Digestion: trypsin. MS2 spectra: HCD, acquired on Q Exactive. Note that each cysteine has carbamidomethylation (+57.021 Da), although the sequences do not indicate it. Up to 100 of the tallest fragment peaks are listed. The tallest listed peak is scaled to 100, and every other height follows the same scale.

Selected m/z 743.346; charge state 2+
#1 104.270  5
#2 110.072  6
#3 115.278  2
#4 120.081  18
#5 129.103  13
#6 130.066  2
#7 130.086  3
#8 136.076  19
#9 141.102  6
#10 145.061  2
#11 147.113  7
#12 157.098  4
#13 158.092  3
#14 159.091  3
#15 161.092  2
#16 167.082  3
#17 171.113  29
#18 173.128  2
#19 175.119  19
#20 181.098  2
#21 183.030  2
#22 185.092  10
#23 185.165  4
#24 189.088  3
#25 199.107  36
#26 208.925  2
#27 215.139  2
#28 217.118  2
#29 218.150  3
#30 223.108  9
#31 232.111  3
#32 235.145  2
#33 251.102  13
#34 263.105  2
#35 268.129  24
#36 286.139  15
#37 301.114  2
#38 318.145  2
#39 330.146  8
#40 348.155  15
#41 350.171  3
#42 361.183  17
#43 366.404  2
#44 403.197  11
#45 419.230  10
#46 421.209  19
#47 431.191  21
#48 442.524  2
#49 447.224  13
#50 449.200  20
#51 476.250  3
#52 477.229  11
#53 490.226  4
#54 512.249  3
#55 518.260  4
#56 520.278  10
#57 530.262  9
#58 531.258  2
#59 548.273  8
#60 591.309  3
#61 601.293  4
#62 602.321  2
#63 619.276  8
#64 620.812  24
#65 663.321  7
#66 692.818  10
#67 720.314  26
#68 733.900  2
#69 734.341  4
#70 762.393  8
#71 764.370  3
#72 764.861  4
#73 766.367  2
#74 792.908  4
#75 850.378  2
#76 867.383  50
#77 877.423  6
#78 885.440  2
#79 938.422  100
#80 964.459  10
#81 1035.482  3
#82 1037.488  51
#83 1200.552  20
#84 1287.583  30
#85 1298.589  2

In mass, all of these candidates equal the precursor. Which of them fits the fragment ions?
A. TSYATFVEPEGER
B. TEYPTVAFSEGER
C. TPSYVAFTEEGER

It's C: TPSYVAFTEEGER. Matched b and y ion counts: 5 for A, 4 for B and 14 for C.

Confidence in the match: firm, 99%
Assigned peaks: 120.081 -> imm(F) | 136.076 -> imm(Y) | 157.098 -> PS-CO internal | 158.092 -> y1-NH3 | 167.082 -> PS-H2O internal | 171.113 -> a2 | 175.119 -> y1 | 181.098 -> b2-H2O | 185.092 -> PS internal | 199.107 -> b2 | 223.108 -> SY-CO internal | 251.102 -> SY internal | 268.129 -> b3-H2O | 286.139 -> b3 | 330.146 -> PSY-H2O internal | 348.155 -> PSY internal | 350.171 -> SYV internal | 361.183 -> y3 | 419.230 -> VAFT internal | 421.209 -> a4 | 431.191 -> b4-H2O | 447.224 -> PSYV internal | 449.200 -> b4 | 490.226 -> y4 | 518.260 -> PSYVA internal | 520.278 -> a5 | 530.262 -> b5-H2O | 548.273 -> b5 | 601.293 -> b6-H2O | 692.818 -> y12++ | 720.314 -> y6 | 734.341 -> precursor-H2O++ | 867.383 -> y7 | 938.422 -> y8 | 1037.488 -> y9 | 1200.552 -> y10 | 1287.583 -> y11